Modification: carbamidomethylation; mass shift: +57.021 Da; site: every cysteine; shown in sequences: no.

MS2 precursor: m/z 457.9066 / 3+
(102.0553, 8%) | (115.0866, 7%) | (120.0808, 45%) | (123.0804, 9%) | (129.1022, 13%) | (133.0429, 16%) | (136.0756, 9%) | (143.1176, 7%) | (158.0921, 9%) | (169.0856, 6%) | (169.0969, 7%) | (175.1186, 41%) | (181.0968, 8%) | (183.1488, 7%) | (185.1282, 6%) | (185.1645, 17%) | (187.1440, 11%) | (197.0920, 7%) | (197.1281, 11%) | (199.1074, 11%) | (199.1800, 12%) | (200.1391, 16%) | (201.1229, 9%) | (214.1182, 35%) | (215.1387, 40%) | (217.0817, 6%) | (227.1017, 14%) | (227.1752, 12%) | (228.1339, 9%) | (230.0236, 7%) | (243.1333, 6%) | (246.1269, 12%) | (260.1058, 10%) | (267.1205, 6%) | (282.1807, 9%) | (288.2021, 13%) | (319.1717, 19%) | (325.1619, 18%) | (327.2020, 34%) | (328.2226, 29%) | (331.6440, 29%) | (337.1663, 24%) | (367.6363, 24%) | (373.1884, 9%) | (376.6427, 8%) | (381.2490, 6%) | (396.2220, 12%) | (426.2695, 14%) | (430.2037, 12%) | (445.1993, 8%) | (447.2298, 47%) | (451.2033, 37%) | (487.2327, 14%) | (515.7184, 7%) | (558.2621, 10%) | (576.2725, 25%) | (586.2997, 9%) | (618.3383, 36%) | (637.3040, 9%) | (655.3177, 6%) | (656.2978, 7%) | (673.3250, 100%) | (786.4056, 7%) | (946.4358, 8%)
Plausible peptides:
#1 VNLVCLPQ[Deamidated]QGSR, confident, 98%
Modifications: deamidation on Q8 | Elemental formula: C57H98N18O19S | Monoisotopic mass: 1370.6976 Da | Backbone bonds with an ion: 9 of 11 | From protein: Transmembrane protease serine 9 (TMPRSS9, A0A2B4SA38) | Species: Stylophora pistillata | Precursor neutral mass: 1370.698 Da | Order not fixed by the main ion series: V1-N2, G10-S11
Identified fragments: 133.0429 -> imm(C(cam)); 158.0921 -> y1-NH3; 175.1186 -> y1; 197.0920 -> b2-NH3; 214.1182 -> b2; 319.1717 -> y3; 327.2020 -> b3; 337.1663 -> y6 2+; 373.1884 -> LVC internal; 426.2695 -> b4; 430.2037 -> y4-NH3; 447.2298 -> y4; 487.2327 -> NLVC internal; 558.2621 -> y5-H2O; 576.2725 -> y5; 586.2997 -> b5; 655.3177 -> y6-H2O; 656.2978 -> y6-NH3; 673.3250 -> y6; 786.4056 -> y7; 946.4358 -> y8

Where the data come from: Sample source (organism): Stylophora pistillata. Conditions of this sample: material: skeleton (cleaned skeletal powder); treatment: BS3 cross-linking; extract: EDTA-insoluble skeletal organic matrix. Protease for the digest: trypsin. The instrument was Q Exactive HF.